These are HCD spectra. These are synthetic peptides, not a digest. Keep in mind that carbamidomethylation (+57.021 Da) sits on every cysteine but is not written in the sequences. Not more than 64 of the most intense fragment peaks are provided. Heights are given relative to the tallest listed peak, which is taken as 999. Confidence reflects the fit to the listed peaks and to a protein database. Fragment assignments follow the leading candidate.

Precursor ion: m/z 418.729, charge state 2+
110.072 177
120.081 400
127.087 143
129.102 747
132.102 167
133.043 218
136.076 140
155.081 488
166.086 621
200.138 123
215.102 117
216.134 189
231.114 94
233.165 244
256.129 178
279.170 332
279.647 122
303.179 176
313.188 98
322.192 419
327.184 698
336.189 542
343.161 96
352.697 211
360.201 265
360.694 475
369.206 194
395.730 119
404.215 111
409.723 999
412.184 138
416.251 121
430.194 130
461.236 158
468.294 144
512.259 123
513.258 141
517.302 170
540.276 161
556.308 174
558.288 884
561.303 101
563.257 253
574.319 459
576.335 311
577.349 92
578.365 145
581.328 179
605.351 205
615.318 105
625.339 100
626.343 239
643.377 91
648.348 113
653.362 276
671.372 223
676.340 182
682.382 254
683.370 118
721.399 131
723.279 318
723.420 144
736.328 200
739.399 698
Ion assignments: [(166.09, "y1"), (279.17, "y2"), (581.33, "y5"), (682.38, "y6"), (739.40, "y7"), (155.08, "b2"), (256.13, "b3"), (343.16, "b4"), (430.19, "b5"), (558.29, "b6"), (279.65, "b6^2"), (671.37, "b7"), (336.19, "b7^2"), (412.18, "b5-H2O"), (540.28, "b6-H2O"), (653.36, "b7-H2O"), (327.18, "b7-H2O^2"), (127.09, "a2"), (643.38, "a7"), (409.72, "prec-H2O^2"), (216.13, "int(SK)"), (404.22, "int(TSSK)"), (416.25, "int(SSKI)"), (120.08, "immonium F")]
Ranked matches: {"PGTSSKIF": "99%"}
Modifications: none | Molecular formula: C38H61N9O12 | Calculated monoisotopic mass: 835.4440 Da | Bonds covered: 7 of 7 | Observed mass: 835.443 Da